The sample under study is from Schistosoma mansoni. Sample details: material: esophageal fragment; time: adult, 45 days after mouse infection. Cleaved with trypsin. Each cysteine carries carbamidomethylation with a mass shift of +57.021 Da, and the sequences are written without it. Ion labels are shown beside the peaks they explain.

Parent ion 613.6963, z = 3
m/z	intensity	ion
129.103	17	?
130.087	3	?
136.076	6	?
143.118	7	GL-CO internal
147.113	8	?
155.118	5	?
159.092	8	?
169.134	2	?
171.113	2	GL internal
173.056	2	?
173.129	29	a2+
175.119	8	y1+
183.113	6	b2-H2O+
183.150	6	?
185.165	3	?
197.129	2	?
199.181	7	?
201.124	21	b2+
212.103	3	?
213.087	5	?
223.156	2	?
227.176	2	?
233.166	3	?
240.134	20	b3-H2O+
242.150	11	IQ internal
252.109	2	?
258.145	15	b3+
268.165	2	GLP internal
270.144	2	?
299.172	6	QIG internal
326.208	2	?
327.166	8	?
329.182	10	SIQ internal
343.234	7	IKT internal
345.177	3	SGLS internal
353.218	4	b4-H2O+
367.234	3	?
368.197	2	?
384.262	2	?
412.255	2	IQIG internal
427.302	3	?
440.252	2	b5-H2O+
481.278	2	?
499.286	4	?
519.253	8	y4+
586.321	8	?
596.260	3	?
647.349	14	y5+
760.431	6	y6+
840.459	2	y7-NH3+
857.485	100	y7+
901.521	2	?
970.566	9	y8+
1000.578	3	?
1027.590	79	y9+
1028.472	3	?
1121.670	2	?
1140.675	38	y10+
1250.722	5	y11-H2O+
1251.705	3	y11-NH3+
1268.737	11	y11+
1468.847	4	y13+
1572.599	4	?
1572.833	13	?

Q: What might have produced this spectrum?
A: LSGLSIQIGLPIKTNER
Reliability: 0.99

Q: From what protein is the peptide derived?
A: Basement membrane-specific heparan sulfate proteoglycan core protein (A0A5K4F322), residues 1556 to 1572; number of other genes with the same peptide: 1.

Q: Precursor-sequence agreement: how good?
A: Against the calculated m/z of 613.6948, the error is +2.5 ppm.

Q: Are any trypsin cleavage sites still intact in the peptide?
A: Total missed: 1 (after K13).